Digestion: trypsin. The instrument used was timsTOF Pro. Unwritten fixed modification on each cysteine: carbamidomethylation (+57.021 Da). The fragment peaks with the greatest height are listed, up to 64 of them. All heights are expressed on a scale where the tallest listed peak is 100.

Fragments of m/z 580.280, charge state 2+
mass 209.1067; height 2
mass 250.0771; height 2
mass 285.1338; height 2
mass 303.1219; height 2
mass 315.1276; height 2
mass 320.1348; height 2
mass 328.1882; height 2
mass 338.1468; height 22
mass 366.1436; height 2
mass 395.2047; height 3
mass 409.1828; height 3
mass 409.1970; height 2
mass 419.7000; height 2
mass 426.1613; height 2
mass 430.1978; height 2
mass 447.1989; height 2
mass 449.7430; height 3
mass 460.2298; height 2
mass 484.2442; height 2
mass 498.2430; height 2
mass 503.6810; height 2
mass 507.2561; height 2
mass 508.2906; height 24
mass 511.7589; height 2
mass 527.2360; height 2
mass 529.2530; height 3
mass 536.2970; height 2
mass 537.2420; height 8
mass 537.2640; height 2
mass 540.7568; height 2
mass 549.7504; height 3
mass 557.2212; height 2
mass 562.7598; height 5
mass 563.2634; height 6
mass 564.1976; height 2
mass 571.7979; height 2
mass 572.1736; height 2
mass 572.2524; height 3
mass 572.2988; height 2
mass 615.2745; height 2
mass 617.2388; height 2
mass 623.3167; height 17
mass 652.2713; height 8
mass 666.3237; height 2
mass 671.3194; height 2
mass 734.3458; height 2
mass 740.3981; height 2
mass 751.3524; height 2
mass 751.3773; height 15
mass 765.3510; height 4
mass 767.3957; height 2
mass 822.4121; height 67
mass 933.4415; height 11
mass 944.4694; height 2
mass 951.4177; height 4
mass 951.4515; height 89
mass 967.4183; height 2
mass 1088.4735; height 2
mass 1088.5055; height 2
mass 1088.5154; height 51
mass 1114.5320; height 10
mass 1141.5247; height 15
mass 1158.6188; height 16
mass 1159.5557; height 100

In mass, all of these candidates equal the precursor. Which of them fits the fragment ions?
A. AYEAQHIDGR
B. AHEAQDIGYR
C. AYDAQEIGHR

Option B: AHEAQDIGYR. Matched fragment ions of the b and y series: 1 for A, 13 for B and 1 for C.

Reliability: secure
Peak annotations:
209.1067,b2
320.1348,b3-H2O
338.1468,b3
395.2047,y3
409.1828,b4
508.2906,y4
537.2420,b5
623.3167,y5
652.2713,b6
734.3458,y6-NH3
751.3773,y6
765.3510,b7
822.4121,y7
933.4415,y8-H2O
951.4515,y8
967.4183,b9-H2O
1088.5154,y9
1159.5557,precursor